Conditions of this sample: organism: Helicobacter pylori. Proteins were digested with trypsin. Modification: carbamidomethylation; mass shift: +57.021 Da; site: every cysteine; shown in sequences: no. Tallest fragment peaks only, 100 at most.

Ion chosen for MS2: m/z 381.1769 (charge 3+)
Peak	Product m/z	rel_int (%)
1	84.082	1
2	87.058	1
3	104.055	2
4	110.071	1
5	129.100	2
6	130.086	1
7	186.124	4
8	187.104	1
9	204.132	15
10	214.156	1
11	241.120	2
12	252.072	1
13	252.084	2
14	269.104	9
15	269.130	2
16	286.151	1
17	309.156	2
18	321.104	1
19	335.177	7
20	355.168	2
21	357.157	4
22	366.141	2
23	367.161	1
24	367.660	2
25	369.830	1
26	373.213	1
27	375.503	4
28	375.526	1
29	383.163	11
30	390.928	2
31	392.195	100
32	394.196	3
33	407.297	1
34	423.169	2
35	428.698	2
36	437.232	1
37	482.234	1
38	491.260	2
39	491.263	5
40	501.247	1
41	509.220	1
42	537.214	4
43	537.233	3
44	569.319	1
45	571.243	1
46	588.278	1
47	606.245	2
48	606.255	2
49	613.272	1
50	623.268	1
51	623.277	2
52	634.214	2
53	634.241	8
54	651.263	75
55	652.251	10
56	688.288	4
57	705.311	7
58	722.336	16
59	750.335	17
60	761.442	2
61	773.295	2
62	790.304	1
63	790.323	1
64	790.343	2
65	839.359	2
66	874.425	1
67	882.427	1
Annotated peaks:
mz,ion
204.132,y2
335.177,y3
392.195,y4
491.263,y5
269.104,b2
537.233,b5
651.263,b6
750.335,b7
129.100,y1-H2O
130.086,y1-NH3
186.124,y2-H2O
588.278,y6-NH3
428.698,y9-NH3 2+
634.241,b6-NH3
367.161,b7-NH3 2+
790.323,b8-NH3
623.268,a6
722.336,a7
375.503,parent-NH3 3+
482.234,internal PGNNV
84.082,K-NH3 immonium
104.055,M immonium
110.071,H immonium
Rank 1: MHPGNNVGMGK
ID confidence: 0.99
Theoretical neutral mass: 1140.5168 Da
Intensity explained: 73%
Backbone bonds with an ion: 6 of 10
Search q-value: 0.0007
Protein: Large ribosomal subunit protein bL27 (rpmA, P56050)
Species: Helicobacter pylori
Neutral mass: 1140.509 Da
Order taken from the database: M1-H2, P3-N5, G10-K11